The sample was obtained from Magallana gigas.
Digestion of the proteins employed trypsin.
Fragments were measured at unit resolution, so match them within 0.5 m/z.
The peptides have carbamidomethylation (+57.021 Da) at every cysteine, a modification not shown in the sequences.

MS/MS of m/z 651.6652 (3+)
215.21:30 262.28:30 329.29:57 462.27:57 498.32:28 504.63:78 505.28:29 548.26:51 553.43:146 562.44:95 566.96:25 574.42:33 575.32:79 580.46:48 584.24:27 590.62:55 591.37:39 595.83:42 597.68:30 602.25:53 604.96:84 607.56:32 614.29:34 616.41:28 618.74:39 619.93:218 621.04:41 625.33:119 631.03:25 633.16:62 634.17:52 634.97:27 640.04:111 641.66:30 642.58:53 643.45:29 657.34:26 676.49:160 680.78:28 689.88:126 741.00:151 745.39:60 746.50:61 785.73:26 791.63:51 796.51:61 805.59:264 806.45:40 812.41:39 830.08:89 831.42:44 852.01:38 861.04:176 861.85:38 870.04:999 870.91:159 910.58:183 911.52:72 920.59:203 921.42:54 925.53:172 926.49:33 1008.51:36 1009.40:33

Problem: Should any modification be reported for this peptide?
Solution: No reportable modification.

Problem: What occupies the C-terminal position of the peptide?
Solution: Aspartate (D)

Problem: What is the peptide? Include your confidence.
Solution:
#1 LTEEEIDQHLVAIAEKD [confident]

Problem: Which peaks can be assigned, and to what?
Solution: b2 = 215.21, y4 = 462.27, y9^2 = 498.32, b9^2 = 548.26, y10-18^2 = 553.43, y10^2 = 562.44, y5 = 575.32, b5-18 = 584.24, b5 = 602.25, b10^2 = 604.96, y11^2 = 619.93, y12^2 = 676.49, b12^2 = 689.88, y13^2 = 741.00, y7 = 745.39, b13^2 = 746.50, y14^2 = 805.59, y15-18^2 = 861.04, y15^2 = 870.04, b16^2 = 910.58, y16^2 = 920.59

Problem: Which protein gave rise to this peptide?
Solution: Proteasome subunit alpha type (A0A8W8I055), residues 230 to 246 (not unique: other genes encoding it, 1).

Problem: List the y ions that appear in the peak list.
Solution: y4, y5, y7, y9, y10, y11, y12, y13, y14, y15 and y16.

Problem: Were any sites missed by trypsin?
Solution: 1, after K16.

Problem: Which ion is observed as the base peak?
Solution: Assignment for m/z 870.04: y15^2, i.e. the last 15 residues (EEEIDQHLVAIAEKD), charge 2+.